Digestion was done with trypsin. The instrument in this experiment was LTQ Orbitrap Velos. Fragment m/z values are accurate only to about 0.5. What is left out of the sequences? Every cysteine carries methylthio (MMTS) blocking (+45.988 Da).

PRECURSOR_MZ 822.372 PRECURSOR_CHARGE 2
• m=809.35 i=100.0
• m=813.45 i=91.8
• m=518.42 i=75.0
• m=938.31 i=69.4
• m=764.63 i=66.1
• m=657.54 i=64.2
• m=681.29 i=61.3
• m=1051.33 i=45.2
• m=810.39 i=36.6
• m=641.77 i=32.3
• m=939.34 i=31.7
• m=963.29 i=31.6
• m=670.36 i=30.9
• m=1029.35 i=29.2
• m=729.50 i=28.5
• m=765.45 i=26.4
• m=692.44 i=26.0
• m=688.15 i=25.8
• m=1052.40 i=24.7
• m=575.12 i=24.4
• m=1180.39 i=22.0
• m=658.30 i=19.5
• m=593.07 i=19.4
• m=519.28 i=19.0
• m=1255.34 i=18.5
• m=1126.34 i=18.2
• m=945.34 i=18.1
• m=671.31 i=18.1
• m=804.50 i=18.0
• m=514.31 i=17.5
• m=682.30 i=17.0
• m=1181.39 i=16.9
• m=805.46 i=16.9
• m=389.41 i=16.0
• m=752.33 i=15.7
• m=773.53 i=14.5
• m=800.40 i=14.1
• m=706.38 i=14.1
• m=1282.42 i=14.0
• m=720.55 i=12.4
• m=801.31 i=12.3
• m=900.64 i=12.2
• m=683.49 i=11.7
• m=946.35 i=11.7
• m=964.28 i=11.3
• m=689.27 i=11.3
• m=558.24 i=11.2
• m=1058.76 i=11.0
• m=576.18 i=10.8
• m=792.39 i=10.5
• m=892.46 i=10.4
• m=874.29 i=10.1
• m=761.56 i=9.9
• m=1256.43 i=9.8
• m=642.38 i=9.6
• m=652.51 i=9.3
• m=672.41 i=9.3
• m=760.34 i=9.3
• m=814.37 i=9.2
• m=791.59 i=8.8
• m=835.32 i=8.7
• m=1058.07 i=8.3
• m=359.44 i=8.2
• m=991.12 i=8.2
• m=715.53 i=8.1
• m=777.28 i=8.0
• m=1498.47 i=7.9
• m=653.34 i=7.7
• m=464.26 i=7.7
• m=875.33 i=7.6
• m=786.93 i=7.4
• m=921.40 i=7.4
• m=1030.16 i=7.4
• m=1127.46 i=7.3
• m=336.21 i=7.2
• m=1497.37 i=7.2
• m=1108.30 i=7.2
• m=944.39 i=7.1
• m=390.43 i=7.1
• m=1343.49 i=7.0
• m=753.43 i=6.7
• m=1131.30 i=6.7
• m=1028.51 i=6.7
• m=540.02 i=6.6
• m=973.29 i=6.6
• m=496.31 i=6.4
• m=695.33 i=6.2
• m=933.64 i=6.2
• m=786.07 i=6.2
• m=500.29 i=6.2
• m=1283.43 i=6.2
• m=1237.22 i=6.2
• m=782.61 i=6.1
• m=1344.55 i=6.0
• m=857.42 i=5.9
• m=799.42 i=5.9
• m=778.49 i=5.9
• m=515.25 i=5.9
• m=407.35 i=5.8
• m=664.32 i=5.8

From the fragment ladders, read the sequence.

The 2+ precursor at m/z 822.372 corresponds to a neutral mass of 1642.729 Da.

y series, reading in from the C-terminus, initial value water plus a proton (19.018):
y(n) 518.42: +499.40 = unidentified residues
y(n) 681.29: +162.87 = Y
y(n) 752.33: +71.04 = A
y(n) 809.35: +57.02 = G
y(n) 938.31: +128.96 = E
y(n) 1051.33: +113.02 = L/I
y(n) 1180.39: +129.06 = E
y(n) 1343.49: +163.10 = Y
Interval from the last y ion to the full peptide (MH+): 300.25 = a gap that fits H + Y, or N + W (order open)

Series: b; read from: N-terminus; start: a proton (1.007):
b(n) 464.26: +463.25 = unidentified residues
b(n) 593.07: +128.81 = E
b(n) 706.38: +113.31 = L/I
b(n) 835.32: +128.94 = E
b(n) 892.46: +57.14 = G
b(n) 963.29: +70.83 = A
b(n) 1126.34: +163.05 = Y
b(n) 1255.34: +129.00 = E
b(n) 1497.37: +242.03 = a gap that fits E + L/I, or K/Q + N (order open)
Delta mass, final b ion to full peptide (MH+ minus water): 128.36 = K/Q

So far the sequence reads <gap 300.25>YELEGAYE<gap 242.03>(K/Q), with masses in place of the unread parts. I and L are not distinguished.

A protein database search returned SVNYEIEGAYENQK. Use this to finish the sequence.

SVN accounts for the 300.25 gap (calc. 300.143).
NQ accounts for the 242.03 gap (calc. 242.102).
Total: 1642.747 Da calculated, 1642.729 Da from the precursor.

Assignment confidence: 0.90
Assigned peaks: 809.35 (y7), 813.45 (precursor-H2O++), 518.42 (y4), 938.31 (y8), 681.29 (y5), 1051.33 (y9), 810.39 (y7 13C), 939.34 (y8 13C), 963.29 (b9), 729.50 (y12++), 688.15 (b6-H2O), 1052.40 (y9 13C), 575.12 (b5-H2O), 1180.39 (y10), 593.07 (b5), 519.28 (y4 13C), 1255.34 (b11), 1126.34 (b10), 945.34 (b9-H2O), 682.30 (y5 13C), 1181.39 (y10 13C), 752.33 (y6), 706.38 (b6), 946.35 (b9-H2O 13C), 964.28 (b9 13C), 892.46 (b8), 874.29 (b8-H2O), 1256.43 (b11 13C), 835.32 (b7), 1498.47 (b13 13C), 464.26 (b4), 921.40 (y8-NH3), 1127.46 (b10 13C), 1497.37 (b13), 1108.30 (b10-H2O), 1343.49 (y11), 753.43 (y6 13C), 1344.55 (y11 13C)